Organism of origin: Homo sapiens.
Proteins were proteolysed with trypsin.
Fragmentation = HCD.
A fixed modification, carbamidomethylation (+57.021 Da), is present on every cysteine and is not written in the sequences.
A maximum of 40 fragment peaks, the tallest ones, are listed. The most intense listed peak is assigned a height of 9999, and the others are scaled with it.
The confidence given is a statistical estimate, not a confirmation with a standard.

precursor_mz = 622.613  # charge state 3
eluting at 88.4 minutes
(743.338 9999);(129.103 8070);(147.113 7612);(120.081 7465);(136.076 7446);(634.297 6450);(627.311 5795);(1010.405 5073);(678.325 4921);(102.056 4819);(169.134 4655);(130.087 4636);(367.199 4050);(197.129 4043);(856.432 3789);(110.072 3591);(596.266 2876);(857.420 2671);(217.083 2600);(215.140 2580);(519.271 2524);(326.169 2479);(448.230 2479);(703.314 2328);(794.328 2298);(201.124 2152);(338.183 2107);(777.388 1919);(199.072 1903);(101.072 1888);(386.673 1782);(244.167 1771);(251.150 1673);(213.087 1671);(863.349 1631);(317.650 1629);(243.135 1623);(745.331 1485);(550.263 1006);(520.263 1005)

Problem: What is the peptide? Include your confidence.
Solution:
1. RQYADCSEIFNDGYK (firm, 99%)

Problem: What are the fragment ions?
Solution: [(101.072, "imm. Q"), (102.056, "imm. E"), (120.081, "imm. F"), (129.103, "y1-H2O"), (130.087, "y1-NH3"), (136.076, "imm. Y"), (147.113, "y1"), (199.072, "internal SE-H2O"), (215.140, "internal EI-CO"), (217.083, "internal SE"), (243.135, "internal EI"), (317.650, "b5²⁺"), (367.199, "y3"), (448.230, "b3"), (519.271, "b4"), (596.266, "y5"), (634.297, "b5"), (743.338, "y6"), (794.328, "b6"), (856.432, "y7"), (863.349, "b7-H2O"), (1010.405, "b8")]

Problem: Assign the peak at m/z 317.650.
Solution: m/z 317.650 is due to b5²⁺, that is, the first 5 residues (RQYAD), charge 2+.